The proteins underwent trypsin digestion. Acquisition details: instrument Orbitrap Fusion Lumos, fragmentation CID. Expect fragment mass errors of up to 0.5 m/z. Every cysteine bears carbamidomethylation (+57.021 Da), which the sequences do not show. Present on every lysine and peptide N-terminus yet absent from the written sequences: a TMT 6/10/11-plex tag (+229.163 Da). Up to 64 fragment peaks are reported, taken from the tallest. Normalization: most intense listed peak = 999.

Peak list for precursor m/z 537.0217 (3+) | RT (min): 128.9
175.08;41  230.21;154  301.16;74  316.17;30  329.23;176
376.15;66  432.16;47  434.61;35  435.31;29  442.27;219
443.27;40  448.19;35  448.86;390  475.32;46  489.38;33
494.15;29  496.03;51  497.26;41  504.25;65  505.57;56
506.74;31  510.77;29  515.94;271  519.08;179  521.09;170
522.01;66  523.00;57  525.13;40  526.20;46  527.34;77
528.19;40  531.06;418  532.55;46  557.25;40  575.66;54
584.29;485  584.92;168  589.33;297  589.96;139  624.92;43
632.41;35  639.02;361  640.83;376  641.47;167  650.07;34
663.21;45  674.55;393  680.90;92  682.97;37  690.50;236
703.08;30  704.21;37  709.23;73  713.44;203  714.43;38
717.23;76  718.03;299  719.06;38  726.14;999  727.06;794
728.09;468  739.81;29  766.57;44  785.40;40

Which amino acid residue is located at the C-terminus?
R = arginine.

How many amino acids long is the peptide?
It has 11 residues.

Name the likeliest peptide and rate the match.
1. VLPKPALVASR (prob. 99%)

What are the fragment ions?
175.08 y1, 432.16 y4, 713.44 y7, 584.29 y9^2, 640.83 y10^2, 329.23 b1, 442.27 b2, 448.86 b4^2, 589.33 b7^2, 639.02 b8^2, 674.55 b9^2, 718.03 b10^2, 531.06 p-18^3, 443.27 b2 iso1, 714.43 y7 iso1

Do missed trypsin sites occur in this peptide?
None.

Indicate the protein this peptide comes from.
Carbamoyl-phosphate synthase [ammonia], mitochondrial (Cps1, P07756), residues 409 to 419.

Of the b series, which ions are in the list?
b1, b2, b4, b7, b8, b9 and b10.

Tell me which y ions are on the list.
y1, y4, y7, y9 and y10.